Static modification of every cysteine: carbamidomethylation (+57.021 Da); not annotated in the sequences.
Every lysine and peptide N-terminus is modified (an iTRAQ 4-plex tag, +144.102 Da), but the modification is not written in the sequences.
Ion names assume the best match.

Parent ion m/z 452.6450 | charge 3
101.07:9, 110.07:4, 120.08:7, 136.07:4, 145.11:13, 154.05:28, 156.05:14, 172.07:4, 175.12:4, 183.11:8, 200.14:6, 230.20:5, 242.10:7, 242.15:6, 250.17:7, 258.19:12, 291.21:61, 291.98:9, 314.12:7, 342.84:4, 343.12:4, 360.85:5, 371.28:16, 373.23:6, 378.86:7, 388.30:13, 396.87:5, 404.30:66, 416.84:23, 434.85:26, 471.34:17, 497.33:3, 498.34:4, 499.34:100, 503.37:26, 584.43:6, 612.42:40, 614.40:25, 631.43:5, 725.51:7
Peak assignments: imm Q 101.07, cleaved tag 145.11, a1 230.20, int LQ 242.15, b1 258.19, y1 291.21, b2 371.28, y2 404.30, a3 471.34, b3 499.34, y3 503.37, a4 584.43, b4 612.42, y4-NH3 614.40, y4 631.43, b5 725.51
Peptide: ILQILQVIK (confident, 99%)
PTMs: only the fixed ones
Molecular formula: C59[13C]6H118N14[15N]2O14
Theoretical neutral mass: 1354.9155 Da
Precursor error: -1.7 ppm
Matched intensity: 67%
Cleavages seen: 8 of 8
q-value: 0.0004
Protein match: Potassium channel subfamily U member 1 (Kcnu1, O54982)
Location: 209-217
Species: Mus musculus
Residues the ladder does not order: none

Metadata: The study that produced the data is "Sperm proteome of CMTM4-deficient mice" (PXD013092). Species sampled: Mus musculus. Conditions of this sample: material: sperm; itraq mix: Cmtm4 knockout and wild type. For digestion, trypsin was used. Source instrument: Q Exactive.